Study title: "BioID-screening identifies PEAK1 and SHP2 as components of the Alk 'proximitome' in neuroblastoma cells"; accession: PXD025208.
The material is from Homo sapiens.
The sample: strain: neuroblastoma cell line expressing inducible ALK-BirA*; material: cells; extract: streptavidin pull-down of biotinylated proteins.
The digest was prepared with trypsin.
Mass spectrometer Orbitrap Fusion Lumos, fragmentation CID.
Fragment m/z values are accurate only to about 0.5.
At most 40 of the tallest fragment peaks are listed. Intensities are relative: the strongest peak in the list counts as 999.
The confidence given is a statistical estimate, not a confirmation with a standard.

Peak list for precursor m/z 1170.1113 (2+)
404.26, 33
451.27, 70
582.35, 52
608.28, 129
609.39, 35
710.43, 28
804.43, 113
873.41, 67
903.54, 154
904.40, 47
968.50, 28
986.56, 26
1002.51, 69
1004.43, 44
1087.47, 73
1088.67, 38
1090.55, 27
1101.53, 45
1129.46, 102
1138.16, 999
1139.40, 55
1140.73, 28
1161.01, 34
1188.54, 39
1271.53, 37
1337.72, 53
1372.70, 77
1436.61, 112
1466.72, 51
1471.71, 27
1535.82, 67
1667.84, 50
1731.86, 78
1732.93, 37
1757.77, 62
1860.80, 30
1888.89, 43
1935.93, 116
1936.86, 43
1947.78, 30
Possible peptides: {"(tmtpro)-SSEPVVTM(ox)SVEYQMK(tmtpro)": 0.99}
Calculated mass: 2338.2046 Da | Share of listed intensity explained: 43% | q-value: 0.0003 | Protein's organism: Homo sapiens | Measured neutral mass: 2338.208 Da | Order not shown by the fragments: S1-E3, P4-V5
Explained peaks:
y2	582.35
b3	608.28
b3 M+1	609.39
y3	710.43
b5	804.43
y4	873.41
b6	903.54
b6 M+1	904.40
b7-H2O	986.56
y5	1002.51
b7	1004.43
y6	1101.53
p-H2O²⁺	1161.01
y7	1188.54
b10	1337.72
y9	1436.61
b11	1466.72
y10	1535.82
y12	1731.86
y12 M+1	1732.93
b13	1757.77
b14	1888.89